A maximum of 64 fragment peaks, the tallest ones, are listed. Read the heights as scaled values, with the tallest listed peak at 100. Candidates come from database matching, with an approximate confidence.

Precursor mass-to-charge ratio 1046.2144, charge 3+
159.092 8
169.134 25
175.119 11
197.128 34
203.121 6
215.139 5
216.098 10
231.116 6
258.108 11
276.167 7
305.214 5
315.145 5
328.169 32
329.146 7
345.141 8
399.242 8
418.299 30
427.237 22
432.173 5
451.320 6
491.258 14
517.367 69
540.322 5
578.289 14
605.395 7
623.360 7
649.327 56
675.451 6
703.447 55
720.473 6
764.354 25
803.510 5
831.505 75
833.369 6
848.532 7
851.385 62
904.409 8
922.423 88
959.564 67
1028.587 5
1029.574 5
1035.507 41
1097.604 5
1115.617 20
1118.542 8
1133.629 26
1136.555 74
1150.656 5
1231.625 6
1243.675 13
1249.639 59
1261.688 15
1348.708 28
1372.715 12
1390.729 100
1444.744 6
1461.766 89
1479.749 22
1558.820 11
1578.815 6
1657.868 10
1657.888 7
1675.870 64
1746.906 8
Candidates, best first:
1. [TMTpro]-LVWQQSSQEAPVMVITLASDASSQTR (99%)
Modified residues: a TMTpro tag on the N-terminus
Elemental formula: C129[13C]7H223N35[15N]2O45S
Theoretical neutral mass: 3135.6195 Da
Precursor mass error: +0.6 ppm
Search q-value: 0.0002
Species: Rattus norvegicus
Observed mass: 3135.621 Da
Residues whose order the peaks leave open: S23-Q24
Annotation: [(159.092, "Imm-W"), (169.134, "internal-PV-CO"), (175.119, "y1"), (197.128, "internal-PV"), (203.121, "internal-VM-CO"), (215.139, "internal-IT"), (216.098, "internal-QS"), (231.116, "internal-VM"), (258.108, "internal-QE"), (276.167, "y2"), (305.214, "tag ion"), (315.145, "internal-WQ"), (328.169, "internal-PVM"), (329.146, "internal-QEA"), (345.141, "internal-SQE"), (418.299, "b1"), (427.237, "internal-PVMV"), (432.173, "internal-SSQE"), (491.258, "y4"), (517.367, "b2"), (540.322, "internal-PVMVI"), (578.289, "y5"), (649.327, "y6"), (675.451, "a3"), (703.447, "b3"), (764.354, "y7"), (803.510, "a4"), (831.505, "b4"), (833.369, "y8-H2O"), (851.385, "y8"), (904.409, "y9-H2O"), (922.423, "y9"), (959.564, "b5"), (1028.587, "b6-H2O"), (1029.574, "b6-NH3"), (1035.507, "y10"), (1115.617, "b7-H2O"), (1118.542, "y11-H2O"), (1133.629, "b7"), (1136.555, "y11"), (1231.625, "y12-H2O"), (1243.675, "b8-H2O"), (1249.639, "y12"), (1261.688, "b8"), (1348.708, "y13"), (1372.715, "b9-H2O"), (1390.729, "b9"), (1444.744, "b10-NH3"), (1461.766, "b10"), (1479.749, "y14"), (1558.820, "b11"), (1578.815, "y15"), (1657.868, "y16-H2O"), (1657.888, "b12"), (1675.870, "y16"), (1746.906, "y17")]

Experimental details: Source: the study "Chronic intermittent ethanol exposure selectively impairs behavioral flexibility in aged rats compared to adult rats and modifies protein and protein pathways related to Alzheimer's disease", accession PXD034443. The sample material stems from Rattus norvegicus. Sample conditions: material: hippocampus; time: aged (70 weeks old at start); tmt mix: ethanol gavage and water gavage rats; fraction: 7. Peptides were produced with trypsin as the protease. Acquisition was done on Q Exactive HF.